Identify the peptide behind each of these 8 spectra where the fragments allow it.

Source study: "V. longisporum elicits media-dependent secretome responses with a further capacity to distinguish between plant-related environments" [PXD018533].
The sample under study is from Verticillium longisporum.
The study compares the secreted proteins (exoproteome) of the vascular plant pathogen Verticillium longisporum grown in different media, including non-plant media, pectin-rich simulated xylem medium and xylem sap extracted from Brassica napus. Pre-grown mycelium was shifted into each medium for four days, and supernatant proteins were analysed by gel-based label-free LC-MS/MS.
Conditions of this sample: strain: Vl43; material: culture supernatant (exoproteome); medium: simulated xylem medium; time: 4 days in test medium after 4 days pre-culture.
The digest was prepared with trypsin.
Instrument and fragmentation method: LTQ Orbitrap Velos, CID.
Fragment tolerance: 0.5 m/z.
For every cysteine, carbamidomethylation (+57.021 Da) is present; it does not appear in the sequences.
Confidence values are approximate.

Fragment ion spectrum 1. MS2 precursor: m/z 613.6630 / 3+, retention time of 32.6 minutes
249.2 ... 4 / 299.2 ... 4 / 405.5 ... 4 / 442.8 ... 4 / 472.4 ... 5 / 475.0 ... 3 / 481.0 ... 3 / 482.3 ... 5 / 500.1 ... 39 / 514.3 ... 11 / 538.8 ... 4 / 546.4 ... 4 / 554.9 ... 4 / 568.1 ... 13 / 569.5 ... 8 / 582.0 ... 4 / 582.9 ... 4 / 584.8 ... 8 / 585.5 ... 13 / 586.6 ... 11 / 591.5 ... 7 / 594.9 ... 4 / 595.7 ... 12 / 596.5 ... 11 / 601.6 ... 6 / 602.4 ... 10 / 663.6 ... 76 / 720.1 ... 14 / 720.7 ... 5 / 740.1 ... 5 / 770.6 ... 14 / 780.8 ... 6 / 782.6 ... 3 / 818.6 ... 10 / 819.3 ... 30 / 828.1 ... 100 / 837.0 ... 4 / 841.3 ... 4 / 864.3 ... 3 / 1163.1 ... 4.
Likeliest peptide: ALDTIYGTTTTPSELKK, strong
Modified residues: none
Calculated monoisotopic mass: 1837.9673 Da
Matched intensity: 52%
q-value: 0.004
Fragment ions: y11^2+ (582.0); y12^2+ (663.6); y12^3+ (442.8); y13^2+ (720.1); y14^2+ (770.6); y15^2+ (828.1); b5 (514.3); y15-18^2+ or y15-17^2+ (819.3)

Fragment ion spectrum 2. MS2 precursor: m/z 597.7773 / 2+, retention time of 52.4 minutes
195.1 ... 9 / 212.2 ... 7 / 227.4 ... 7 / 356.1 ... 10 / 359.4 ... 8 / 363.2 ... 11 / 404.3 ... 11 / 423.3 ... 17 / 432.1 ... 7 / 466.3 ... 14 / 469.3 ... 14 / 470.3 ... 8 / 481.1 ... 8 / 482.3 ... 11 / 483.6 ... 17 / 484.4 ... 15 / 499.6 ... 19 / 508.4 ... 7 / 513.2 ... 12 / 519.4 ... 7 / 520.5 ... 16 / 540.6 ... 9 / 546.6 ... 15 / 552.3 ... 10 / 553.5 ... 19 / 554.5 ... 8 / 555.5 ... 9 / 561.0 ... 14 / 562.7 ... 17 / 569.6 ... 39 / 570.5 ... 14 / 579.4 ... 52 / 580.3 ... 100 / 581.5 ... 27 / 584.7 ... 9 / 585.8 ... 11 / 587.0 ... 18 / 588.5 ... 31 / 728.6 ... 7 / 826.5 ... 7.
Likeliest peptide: (+42.01)-SPENNQNPPR, very weak
Fragment ions: y6^2+ (363.2); b3 (356.1); b7 (826.5); y4-17 (466.3); parent-18^2+ (588.5)

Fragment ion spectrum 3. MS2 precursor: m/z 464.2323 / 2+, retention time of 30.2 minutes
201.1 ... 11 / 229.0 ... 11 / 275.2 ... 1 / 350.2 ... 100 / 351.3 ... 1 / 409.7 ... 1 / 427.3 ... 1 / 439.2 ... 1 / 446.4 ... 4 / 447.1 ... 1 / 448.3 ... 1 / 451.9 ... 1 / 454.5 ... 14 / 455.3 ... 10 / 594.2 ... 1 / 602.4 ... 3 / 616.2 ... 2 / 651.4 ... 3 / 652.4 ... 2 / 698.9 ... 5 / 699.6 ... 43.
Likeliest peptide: DLPYYTR, moderate
Fragment ions: y4 (602.4); y5 (699.6); y5^2+ (350.2); b2 (229.0); a2 (201.1)

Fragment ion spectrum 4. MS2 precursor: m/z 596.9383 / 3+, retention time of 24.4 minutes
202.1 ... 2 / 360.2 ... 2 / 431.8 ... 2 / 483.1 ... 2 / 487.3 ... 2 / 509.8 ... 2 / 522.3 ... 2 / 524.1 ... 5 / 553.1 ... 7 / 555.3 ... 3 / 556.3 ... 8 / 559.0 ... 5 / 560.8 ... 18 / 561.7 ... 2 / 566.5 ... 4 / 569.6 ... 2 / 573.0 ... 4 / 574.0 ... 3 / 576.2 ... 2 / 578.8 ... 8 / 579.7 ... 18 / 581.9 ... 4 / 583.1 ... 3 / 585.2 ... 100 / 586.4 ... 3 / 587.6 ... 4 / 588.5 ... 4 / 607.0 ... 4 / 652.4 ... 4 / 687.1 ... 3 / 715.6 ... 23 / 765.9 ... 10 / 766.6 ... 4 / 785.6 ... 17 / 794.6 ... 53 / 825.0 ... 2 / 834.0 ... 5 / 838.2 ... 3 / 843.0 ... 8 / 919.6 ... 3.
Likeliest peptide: no confident match

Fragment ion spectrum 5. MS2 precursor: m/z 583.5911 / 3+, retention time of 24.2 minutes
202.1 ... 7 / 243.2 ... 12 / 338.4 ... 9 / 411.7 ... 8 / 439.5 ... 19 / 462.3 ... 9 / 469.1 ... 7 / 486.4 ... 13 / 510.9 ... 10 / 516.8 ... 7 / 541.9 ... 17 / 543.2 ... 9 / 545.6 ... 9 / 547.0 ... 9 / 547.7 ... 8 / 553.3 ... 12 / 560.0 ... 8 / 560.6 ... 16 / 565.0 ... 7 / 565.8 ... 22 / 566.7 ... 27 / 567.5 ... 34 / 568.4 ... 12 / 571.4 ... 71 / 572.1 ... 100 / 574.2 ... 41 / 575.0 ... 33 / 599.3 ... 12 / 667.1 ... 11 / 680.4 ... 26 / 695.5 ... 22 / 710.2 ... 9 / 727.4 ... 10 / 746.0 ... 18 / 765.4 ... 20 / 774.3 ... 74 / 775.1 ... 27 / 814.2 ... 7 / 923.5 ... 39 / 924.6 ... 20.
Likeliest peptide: unidentified

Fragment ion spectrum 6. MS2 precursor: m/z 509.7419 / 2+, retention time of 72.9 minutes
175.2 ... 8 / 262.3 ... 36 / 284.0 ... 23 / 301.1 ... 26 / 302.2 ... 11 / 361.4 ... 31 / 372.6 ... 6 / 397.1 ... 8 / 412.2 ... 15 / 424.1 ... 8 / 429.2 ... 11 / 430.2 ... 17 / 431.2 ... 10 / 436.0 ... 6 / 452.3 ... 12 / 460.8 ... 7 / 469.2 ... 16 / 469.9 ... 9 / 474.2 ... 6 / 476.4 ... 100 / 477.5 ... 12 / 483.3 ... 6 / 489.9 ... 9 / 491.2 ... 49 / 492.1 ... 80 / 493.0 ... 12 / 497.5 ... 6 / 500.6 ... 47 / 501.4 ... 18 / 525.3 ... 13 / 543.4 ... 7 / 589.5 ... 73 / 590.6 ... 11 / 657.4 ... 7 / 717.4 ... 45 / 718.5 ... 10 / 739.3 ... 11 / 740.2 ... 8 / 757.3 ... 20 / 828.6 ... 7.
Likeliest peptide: no reliable match

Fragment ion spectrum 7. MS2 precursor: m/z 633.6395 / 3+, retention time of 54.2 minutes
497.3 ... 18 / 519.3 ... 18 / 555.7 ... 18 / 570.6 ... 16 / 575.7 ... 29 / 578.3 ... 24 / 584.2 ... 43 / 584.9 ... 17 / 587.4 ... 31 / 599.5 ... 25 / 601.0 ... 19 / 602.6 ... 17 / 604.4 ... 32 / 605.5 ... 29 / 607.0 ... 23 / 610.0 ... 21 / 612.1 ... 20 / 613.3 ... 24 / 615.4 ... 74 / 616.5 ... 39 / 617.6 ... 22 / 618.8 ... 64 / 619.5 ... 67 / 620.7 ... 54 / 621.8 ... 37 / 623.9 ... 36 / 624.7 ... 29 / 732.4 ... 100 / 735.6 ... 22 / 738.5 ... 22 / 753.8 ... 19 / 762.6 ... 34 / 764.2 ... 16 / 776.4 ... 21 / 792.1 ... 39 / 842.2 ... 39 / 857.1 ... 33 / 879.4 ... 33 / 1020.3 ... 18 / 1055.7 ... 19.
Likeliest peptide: no peptide assigned

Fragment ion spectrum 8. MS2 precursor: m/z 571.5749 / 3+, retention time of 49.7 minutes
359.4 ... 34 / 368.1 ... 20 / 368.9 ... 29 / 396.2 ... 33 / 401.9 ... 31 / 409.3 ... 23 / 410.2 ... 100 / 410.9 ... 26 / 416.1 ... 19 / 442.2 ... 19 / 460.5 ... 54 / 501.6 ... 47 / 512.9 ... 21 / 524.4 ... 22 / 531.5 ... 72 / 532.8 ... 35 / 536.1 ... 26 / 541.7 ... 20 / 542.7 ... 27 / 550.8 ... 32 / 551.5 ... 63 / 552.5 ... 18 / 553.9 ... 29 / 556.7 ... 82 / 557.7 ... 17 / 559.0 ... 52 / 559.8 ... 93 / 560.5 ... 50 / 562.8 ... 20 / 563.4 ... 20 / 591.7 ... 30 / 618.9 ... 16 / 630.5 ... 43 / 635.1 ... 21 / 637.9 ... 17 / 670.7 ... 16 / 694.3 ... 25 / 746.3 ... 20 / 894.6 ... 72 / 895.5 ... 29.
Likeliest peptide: unidentified